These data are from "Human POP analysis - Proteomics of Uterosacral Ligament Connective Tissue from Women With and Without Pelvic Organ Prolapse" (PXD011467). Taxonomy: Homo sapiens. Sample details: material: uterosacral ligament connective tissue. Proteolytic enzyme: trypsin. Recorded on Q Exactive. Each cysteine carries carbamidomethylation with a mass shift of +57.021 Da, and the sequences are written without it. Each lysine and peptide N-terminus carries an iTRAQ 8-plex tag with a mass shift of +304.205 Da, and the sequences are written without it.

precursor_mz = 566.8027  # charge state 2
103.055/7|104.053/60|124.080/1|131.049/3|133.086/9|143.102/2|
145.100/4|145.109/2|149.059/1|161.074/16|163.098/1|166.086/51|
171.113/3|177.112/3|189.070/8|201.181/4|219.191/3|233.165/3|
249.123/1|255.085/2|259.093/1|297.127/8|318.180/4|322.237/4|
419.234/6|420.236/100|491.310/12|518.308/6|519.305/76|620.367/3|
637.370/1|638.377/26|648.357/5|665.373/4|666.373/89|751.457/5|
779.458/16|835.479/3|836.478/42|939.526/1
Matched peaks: 104.053 [imm. M]; 161.074 [int GM-CO]; 166.086 [y1]; 171.113 [int LG]; 189.070 [int GM]; 297.127 [y2]; 318.180 [int FLG]; 420.236 [b1]; 491.310 [a2]; 519.305 [b2]; 638.377 [a3]; 648.357 [b3-H2O]; 666.373 [b3]; 751.457 [a4]; 779.458 [b4]; 836.478 [b5]
Rank 1: DVFLGMF
Conf.: high
Formula: C47[13C]7H81N10[15N]O13S; Mass error: -2.9 ppm; Matched intensity: 87%; Bond coverage: 6 of 6; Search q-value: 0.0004; Protein match: Albumin (ALB, P02768); Observed mass: 1131.591 Da; Specificity: one end was not made by the enzyme